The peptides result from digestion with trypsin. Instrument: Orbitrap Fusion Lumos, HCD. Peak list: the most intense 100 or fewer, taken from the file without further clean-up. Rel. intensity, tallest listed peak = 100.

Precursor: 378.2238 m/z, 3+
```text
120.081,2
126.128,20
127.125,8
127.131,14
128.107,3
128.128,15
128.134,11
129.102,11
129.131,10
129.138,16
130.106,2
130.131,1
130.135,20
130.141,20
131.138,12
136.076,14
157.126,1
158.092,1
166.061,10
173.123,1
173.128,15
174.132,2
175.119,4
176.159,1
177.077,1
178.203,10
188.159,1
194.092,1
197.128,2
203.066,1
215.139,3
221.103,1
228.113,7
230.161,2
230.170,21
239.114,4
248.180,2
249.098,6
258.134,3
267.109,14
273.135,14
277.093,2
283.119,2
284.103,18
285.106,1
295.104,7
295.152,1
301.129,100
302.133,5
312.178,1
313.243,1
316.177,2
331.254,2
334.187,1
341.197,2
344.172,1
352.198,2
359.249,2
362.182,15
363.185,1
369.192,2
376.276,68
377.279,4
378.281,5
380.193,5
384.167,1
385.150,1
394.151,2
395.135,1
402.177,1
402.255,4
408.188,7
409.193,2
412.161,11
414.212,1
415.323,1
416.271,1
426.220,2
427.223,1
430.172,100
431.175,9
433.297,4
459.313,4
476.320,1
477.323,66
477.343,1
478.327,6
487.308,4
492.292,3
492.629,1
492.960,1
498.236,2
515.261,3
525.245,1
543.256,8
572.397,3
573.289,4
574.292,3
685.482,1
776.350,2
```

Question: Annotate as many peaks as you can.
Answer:
376.276	y1 +K[+229.1629]
477.323	y2 +T
301.129	b2 +YH
430.172	b3 +E
543.256	b4 +L
359.249	y1-17
459.313	y2-18
230.161	y2-18^2
572.397	y3-18
685.482	y4-18
283.119	b2-18
412.161	b3-18
525.245	b4-18
273.135	a2
402.177	a3
515.261	a4
197.128	internal IT-18
215.139	internal IT
239.114	internal HE-28
249.098	internal HE-18
267.109	internal HE
362.182	internal HEL-18
380.193	internal HEL
136.076	immonium Y
230.170	cleaved tag
126.128	reporter ion
127.125	reporter ion
127.131	reporter ion
128.128	reporter ion
128.134	reporter ion
129.131	reporter ion
129.138	reporter ion
130.131	reporter ion
130.135	reporter ion
130.141	reporter ion
131.138	reporter ion
302.133	b2 iso1
363.185	internal HEL-18 iso1
377.279	y1 iso1
431.175	b3 iso1
478.327	y2 iso1

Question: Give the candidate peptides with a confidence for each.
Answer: YHELITK[+229.1629]
Reliability: 0.98

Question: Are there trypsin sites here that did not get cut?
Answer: It has none.

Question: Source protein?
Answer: Tubulin-specific chaperone cofactor E-like protein (Tbcel, Q8C5W3), residues 320 to 326.

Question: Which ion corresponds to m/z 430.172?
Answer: mz=430.172; ion=b3; description=the first 3 residues (YHE), charge 1+